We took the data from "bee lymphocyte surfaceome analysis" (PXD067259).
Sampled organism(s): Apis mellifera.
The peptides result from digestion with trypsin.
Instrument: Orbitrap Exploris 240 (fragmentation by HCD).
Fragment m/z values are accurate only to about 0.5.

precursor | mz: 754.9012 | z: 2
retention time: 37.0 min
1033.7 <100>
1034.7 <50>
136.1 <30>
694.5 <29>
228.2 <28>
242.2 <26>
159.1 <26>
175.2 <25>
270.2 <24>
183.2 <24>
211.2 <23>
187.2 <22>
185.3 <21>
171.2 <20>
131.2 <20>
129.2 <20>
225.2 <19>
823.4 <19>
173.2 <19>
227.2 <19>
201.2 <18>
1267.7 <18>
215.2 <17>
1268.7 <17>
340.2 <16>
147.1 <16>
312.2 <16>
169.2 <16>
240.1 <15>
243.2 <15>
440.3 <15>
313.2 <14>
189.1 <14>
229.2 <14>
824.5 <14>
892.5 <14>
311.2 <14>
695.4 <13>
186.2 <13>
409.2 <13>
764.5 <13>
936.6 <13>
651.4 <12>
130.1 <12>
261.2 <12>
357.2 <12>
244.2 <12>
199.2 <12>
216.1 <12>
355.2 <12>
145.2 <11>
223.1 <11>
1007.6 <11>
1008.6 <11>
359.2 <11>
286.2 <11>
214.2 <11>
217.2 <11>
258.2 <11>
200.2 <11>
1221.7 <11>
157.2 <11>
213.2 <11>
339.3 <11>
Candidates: {"VSTSTPLEGFTLTR": 0.99}
PTMs: none
Elemental formula: C66H109N17O23
Monoisotopic mass: 1507.7882 Da
Error: -0.2 ppm
Backbone bonds with an ion: 7 of 13
Protein's organism: Apis mellifera
Residues the ladder does not order: V1-S2, S4-T5, G9-T13
Peak assignments: 157.2 y1-H2O+, 159.1 a2+, 169.2 b2-H2O+, 175.2 y1+, 187.2 b2+, 258.2 y2-H2O+, 270.2 b3-H2O+, 357.2 b4-H2O+, 694.5 y6+, 695.4 y6+ isotope, 823.4 y7+, 936.6 y8+, 1033.7 y9+, 1034.7 y9+ isotope, 1221.7 y11+